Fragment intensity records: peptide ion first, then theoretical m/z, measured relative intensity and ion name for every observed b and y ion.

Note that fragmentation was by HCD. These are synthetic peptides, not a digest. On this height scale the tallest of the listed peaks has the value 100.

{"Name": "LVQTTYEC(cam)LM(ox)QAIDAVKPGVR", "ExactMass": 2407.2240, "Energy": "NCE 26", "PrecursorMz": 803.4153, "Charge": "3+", "peaks": {"1300.704": [2, "y12"],"1153.669": [5, "y11"],"1148.077": [2, "y20++"],"1098.543": [66, "y19++"],"1034.514": [100, "y18++"],"983.990": [70, "y17++"],"954.573": [12, "y9"],"933.466": [87, "y16++"],"851.934": [63, "y15++"],"841.489": [20, "y8"],"835.420": [3, "b7"],"787.413": [53, "y14++"],"726.462": [16, "y7"],"707.398": [17, "y13++"],"706.377": [8, "b6"],"655.425": [5, "y6"],"650.856": [17, "y12++"],"577.338": [9, "y11++"],"556.357": [19, "y5"],"543.314": [8, "b5"],"513.309": [6, "y10++"],"477.790": [5, "y9++"],"442.266": [12, "b4"],"428.262": [40, "y4"],"421.248": [6, "y8++"],"363.735": [3, "y7++"],"341.218": [40, "b3"],"213.160": [43, "b2"],"175.119": [8, "y1"]}}

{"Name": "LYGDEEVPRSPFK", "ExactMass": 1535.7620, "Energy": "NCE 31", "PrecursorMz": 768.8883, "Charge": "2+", "peaks": {"1423.685": [6, "y12"],"1390.664": [5, "b12"],"1260.622": [53, "y11"],"1088.573": [19, "y9"],"959.531": [22, "y8"],"830.488": [23, "y7"],"806.357": [6, "b7"],"731.420": [100, "y6"],"712.346": [39, "y12++"],"707.288": [9, "b6"],"634.367": [8, "y5"],"630.815": [25, "y11++"],"602.304": [5, "y10++"],"578.246": [3, "b5"],"544.790": [9, "y9++"],"478.266": [6, "y4"],"449.203": [11, "b4"],"391.234": [7, "y3"],"334.176": [9, "b3"],"294.181": [4, "y2"],"277.155": [24, "b2"],"147.113": [42, "y1"]}}

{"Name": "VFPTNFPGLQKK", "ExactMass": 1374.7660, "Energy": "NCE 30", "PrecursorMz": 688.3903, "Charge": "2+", "peaks": {"1129.636": [28, "y10"],"1032.584": [8, "y9"],"931.536": [10, "y8"],"817.493": [6, "y7"],"670.425": [24, "y6"],"638.856": [12, "y11++"],"573.372": [1, "y5"],"565.322": [100, "y10++"],"516.795": [5, "y9++"],"466.272": [2, "y8++"],"403.266": [1, "y3"],"275.208": [2, "y2"],"247.144": [9, "b2"],"147.113": [9, "y1"]}}

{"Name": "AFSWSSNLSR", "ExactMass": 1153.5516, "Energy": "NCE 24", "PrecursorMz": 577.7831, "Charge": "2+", "peaks": {"936.453": [100, "y8"],"893.415": [4, "b8"],"849.421": [34, "y7"],"663.342": [92, "y6"],"579.256": [4, "b5"],"576.310": [26, "y5"],"542.265": [9, "y9++"],"489.278": [8, "y4"],"468.730": [21, "y8++"],"425.214": [7, "y7++"],"306.145": [20, "b3"],"262.151": [7, "y2"],"219.113": [52, "b2"],"175.119": [9, "y1"]}}

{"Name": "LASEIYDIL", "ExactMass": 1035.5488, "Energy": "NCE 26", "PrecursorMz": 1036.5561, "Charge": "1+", "peaks": {"905.461": [39, "b8"],"792.377": [100, "b7"],"677.350": [16, "b6"],"636.360": [5, "y5"],"523.276": [4, "y4"],"514.287": [42, "b5"],"401.203": [51, "b4"],"272.160": [4, "b3"],"245.186": [4, "y2"],"185.128": [2, "b2"]}}

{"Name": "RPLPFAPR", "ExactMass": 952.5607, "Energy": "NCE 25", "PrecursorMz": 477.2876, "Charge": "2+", "peaks": {"797.467": [100, "y7"],"779.456": [12, "b7"],"700.414": [9, "y6"],"682.404": [50, "b6"],"611.366": [5, "b5"],"587.330": [16, "y5"],"399.237": [3, "y7++"],"367.245": [4, "b3"],"294.169": [5, "y5++"],"272.172": [4, "y2"],"175.119": [18, "y1"]}}

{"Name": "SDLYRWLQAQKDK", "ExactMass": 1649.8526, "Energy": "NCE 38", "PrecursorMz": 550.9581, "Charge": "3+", "peaks": {"1133.574": [3, "b9"],"1062.537": [6, "b8"],"1016.552": [6, "y8"],"934.478": [28, "b7"],"830.473": [9, "y7"],"821.394": [41, "b6"],"782.418": [22, "y12++"],"724.904": [61, "y11++"],"717.389": [35, "y6"],"668.362": [83, "y10++"],"635.315": [71, "b5"],"589.330": [80, "y5"],"586.830": [26, "y9++"],"567.291": [4, "b9++"],"518.293": [25, "y4"],"411.201": [5, "b6++"],"390.235": [73, "y3"],"359.198": [3, "y6++"],"316.150": [20, "b3"],"295.169": [6, "y5++"],"262.140": [100, "y2"],"259.650": [2, "y4++"],"203.066": [96, "b2"],"147.113": [79, "y1"]}}

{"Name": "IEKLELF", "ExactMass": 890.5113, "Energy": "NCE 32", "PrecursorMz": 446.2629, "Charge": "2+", "peaks": {"778.435": [54, "y6"],"726.440": [14, "b6"],"649.392": [43, "y5"],"613.356": [59, "b5"],"484.313": [39, "b4"],"371.229": [63, "b3"],"279.170": [18, "y2"],"243.134": [43, "b2"],"166.086": [100, "y1"]}}

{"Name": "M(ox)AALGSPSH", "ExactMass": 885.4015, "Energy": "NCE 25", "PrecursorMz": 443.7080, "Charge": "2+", "peaks": {"739.373": [19, "y8"],"668.336": [88, "y7"],"597.299": [93, "y6"],"484.215": [89, "y5"],"427.194": [13, "y4"],"403.201": [18, "b4"],"340.162": [40, "y3"],"290.117": [82, "b3"],"243.109": [8, "y2"],"219.080": [100, "b2"],"156.077": [79, "y1"]}}

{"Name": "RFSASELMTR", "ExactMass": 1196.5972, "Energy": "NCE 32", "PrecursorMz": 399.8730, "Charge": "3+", "peaks": {"791.405": [4, "b7"],"736.366": [4, "y6"],"678.321": [58, "b6"],"649.334": [14, "y5"],"549.278": [28, "b5"],"520.291": [62, "y4"],"462.246": [34, "b4"],"407.207": [100, "y3"],"391.209": [20, "b3"],"304.177": [6, "b2"],"276.167": [45, "y2"],"260.649": [1, "y4++"],"204.107": [3, "y3++"],"175.119": [54, "y1"]}}

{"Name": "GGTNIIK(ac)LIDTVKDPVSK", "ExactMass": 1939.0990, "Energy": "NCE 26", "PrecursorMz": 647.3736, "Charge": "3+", "peaks": {"1214.699": [4, "y11"],"1101.615": [4, "y10"],"988.531": [5, "y9"],"913.535": [2, "y16++"],"873.504": [2, "y8"],"863.011": [15, "y15++"],"805.990": [25, "y14++"],"772.456": [1, "y7"],"749.448": [100, "y13++"],"726.414": [2, "b7"],"692.906": [47, "y12++"],"673.388": [4, "y6"],"607.853": [10, "y11++"],"556.309": [2, "b6"],"551.311": [5, "y10++"],"545.293": [2, "y5"],"494.769": [4, "y9++"],"443.225": [9, "b5"],"437.256": [3, "y8++"],"430.266": [17, "y4"],"330.141": [4, "b4"],"234.145": [4, "y2"],"216.098": [5, "b3"],"147.113": [1, "y1"]}}

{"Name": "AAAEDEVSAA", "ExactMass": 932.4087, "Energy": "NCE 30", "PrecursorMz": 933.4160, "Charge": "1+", "peaks": {"773.331": [16, "b8"],"686.299": [32, "b7"],"587.231": [100, "b6"],"458.188": [66, "b5"],"343.161": [40, "b4"],"214.119": [31, "b3"],"143.081": [22, "b2"]}}

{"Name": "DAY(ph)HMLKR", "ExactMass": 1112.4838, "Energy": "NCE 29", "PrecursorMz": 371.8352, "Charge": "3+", "peaks": {"684.397": [11, "y5"],"567.160": [8, "b4"],"547.338": [70, "y4"],"499.736": [31, "y7++"],"464.217": [100, "y6++"],"430.101": [1, "b3"],"416.298": [51, "y3"],"342.702": [72, "y5++"],"303.214": [40, "y2"],"274.173": [10, "y4++"],"208.653": [5, "y3++"],"187.071": [8, "b2"],"175.119": [59, "y1"]}}